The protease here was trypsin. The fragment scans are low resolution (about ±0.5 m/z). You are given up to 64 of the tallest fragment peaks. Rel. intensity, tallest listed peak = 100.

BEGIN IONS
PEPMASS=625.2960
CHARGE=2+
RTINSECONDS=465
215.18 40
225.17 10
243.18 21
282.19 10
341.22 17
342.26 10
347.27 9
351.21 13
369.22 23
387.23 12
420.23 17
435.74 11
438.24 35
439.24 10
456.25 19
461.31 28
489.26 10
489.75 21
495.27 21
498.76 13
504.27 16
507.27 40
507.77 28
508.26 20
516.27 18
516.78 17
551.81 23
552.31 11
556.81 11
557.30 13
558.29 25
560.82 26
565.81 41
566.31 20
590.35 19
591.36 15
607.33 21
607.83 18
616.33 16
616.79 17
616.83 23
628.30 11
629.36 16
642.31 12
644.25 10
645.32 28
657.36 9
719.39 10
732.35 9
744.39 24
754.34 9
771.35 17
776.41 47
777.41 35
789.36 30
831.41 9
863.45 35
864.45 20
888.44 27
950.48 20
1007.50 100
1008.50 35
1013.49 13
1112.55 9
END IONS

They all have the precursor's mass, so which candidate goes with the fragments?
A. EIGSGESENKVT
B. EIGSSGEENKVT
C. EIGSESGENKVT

Choice B, EIGSSGEENKVT.

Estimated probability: 99%
Labelled peaks:
1007.50,y10
776.41,y7
565.81,b11²⁺
215.18,a2
863.45,y8
1008.50,y10 isotope
789.36,b8
461.31,y4
560.82,y11²⁺
369.22,b4-H2O
243.18,b2
864.45,y8 isotope
950.48,y9
456.25,b5-H2O
590.35,y5
771.35,b8-H2O
616.33,precursor-H2O²⁺
504.27,y10²⁺
1013.49,b10-H2O
642.31,b7-H2O
387.23,b4
282.19,b3-H2O
719.39,y6
225.17,b2-H2O
1112.55,b11-H2O
347.27,y3